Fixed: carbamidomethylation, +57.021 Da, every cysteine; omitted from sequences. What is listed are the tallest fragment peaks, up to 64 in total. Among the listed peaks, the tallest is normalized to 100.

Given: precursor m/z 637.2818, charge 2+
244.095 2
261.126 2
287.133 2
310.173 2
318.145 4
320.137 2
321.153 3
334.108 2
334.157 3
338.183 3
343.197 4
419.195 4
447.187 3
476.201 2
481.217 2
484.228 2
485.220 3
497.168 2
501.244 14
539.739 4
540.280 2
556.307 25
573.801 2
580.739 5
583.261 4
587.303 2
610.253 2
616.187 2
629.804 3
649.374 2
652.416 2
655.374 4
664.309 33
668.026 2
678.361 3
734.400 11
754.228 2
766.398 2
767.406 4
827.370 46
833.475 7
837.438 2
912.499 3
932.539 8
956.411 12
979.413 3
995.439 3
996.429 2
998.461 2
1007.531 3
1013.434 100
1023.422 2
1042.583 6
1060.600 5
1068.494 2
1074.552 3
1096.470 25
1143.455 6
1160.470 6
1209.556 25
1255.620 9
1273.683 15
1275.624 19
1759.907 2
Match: LM(+15.99)GEYYYYR 0.99
Modified residues: oxidation on M2 | Elemental formula: C60H80N12O17S | Calculated mass: 1272.5485 Da | Mass error: +0.4 ppm | Source protein: L-threonine 3-dehydrogenase, mitochondrial (Tdh, Q8K3F7) | Position in protein: 204-212 | Taxon: Mus musculus | Specificity: one end was not made by the enzyme | Order not fixed by the main ion series: Y8-R9
What each peak is:
- 261.126: b2+
- 318.145: b3+
- 321.153: y2-NH3+
- 334.108: int. M(+15.99)GE
- 338.183: y2+
- 419.195: a4+
- 447.187: b4+
- 497.168: int. M(+15.99)GEY
- 501.244: y3+
- 580.739: y8++
- 610.253: b5+
- 664.309: y4+
- 827.370: y5+
- 956.411: y6+
- 1013.434: y7+
- 1096.470: y8-CH4SO+
- 1160.470: y8+

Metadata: Species: Mus musculus. Conditions of this sample: treatment: proximity-dependent biotinylation of Lima1 interactors; extract: anti-biotin antibody enrichment of biotinylated peptides. The digesting enzyme was trypsin. Measured on timsTOF Pro. Note that fragments of known charge are reported as if singly charged.